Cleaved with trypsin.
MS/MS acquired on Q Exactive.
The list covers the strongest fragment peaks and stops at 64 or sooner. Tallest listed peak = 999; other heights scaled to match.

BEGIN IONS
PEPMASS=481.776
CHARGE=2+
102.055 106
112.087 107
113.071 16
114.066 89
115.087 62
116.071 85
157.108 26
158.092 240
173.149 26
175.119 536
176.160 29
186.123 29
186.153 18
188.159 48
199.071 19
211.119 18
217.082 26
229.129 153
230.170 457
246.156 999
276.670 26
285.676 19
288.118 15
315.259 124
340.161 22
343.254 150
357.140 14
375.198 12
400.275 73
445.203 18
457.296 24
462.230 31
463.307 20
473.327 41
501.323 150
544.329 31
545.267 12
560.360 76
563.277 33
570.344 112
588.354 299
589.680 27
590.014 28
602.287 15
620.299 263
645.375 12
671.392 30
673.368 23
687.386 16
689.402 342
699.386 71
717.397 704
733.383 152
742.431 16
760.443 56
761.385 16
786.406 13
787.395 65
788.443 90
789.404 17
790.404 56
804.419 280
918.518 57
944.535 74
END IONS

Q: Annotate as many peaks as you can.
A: y1 at 175.119, y2 at 246.156, y3 at 375.198, y4 at 462.230, y5 at 563.277, y6 at 620.299, b1 at 343.254, b2 at 400.275, b3 at 501.323, b4 at 588.354, b5 at 717.397, y1-H2O at 157.108, y1-NH3 at 158.092, y2-NH3 at 229.129, y4-NH3 at 445.203, y5-H2O at 545.267, y6-H2O at 602.287, b4-H2O at 570.344, b5-H2O at 699.386, a1 at 315.259, a3 at 473.327, a4 at 560.360, a5 at 689.402, internal-SE-H2O at 199.071, internal-SE at 217.082, internal-SEA at 288.118, immonium E at 102.055, immonium R-NH3 at 112.087, whole tag at 230.170

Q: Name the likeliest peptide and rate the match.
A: (tmt)-LGTSEAR - very high